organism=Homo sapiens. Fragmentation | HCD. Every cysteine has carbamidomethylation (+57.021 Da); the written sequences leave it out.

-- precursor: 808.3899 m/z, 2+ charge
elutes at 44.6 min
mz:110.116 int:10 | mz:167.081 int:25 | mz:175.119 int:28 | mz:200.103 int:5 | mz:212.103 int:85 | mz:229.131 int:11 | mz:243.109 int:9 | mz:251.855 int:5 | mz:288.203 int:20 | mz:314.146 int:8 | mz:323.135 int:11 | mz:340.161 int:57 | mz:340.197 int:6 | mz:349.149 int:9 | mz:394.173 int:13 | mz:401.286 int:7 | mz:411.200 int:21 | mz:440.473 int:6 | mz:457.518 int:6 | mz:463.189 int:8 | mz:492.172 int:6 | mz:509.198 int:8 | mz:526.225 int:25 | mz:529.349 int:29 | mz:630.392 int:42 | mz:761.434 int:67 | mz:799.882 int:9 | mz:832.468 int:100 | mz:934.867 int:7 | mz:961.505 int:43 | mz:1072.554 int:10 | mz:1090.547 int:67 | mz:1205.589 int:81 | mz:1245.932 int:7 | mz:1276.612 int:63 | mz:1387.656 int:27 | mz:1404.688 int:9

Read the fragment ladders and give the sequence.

From precursor m/z 808.3899 and charge 2+, the neutral mass comes to 1614.765 Da.

Starting from water plus a proton (19.018), the y series reads from the C-terminus:
y1 175.119: +156.101 = R
y2 288.203: +113.084 = L/I
y3 401.286: +113.083 = L/I
y4 529.349: +128.063 = Q
y5 630.392: +101.043 = T
y6 761.434: +131.042 = M
y7 832.468: +71.034 = A
y8 961.505: +129.037 = E
y9 1090.547: +129.042 = E
y10 1205.589: +115.042 = D
y11 1276.612: +71.023 = A
y12 1404.688: +128.076 = Q
MH+ - last y ion: 211.08 = possibly N + P

Take a proton (1.007) as the start and read the b series from the N-terminus:
b2 212.103: +211.096 = possibly N + P
b3 340.161: +128.058 = Q
b4 411.200: +71.039 = A
b5 526.225: +115.025 = D

These singly charged ions give only part of the sequence: (211.096 Da)QADEEAMTQLLR. Mass does not tell L from I, so L stands for either.

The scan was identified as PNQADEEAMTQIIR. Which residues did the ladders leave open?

211.096 = PN (calculated 211.096)
The peptide's calculated mass is 1614.767 Da.

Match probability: 98%
Peak annotations: 175.119 y1+ | 288.203 y2+ | 401.286 y3+ | 529.349 y4+ | 630.392 y5+ | 761.434 y6+ | 832.468 y7+ | 961.505 y8+ | 1090.547 y9+ | 1205.589 y10+ | 1276.612 y11+ | 1404.688 y12+ | 212.103 b2+ | 340.161 b3+ | 411.200 b4+ | 526.225 b5+ | 1072.554 y9-H2O+ | 1387.656 y12-NH3+ | 323.135 b3-NH3+ | 394.173 b4-NH3+ | 509.198 b5-NH3+ | 799.882 precursor-NH3++ | 200.103 int. QA | 243.109 int. NQ | 314.146 int. NQA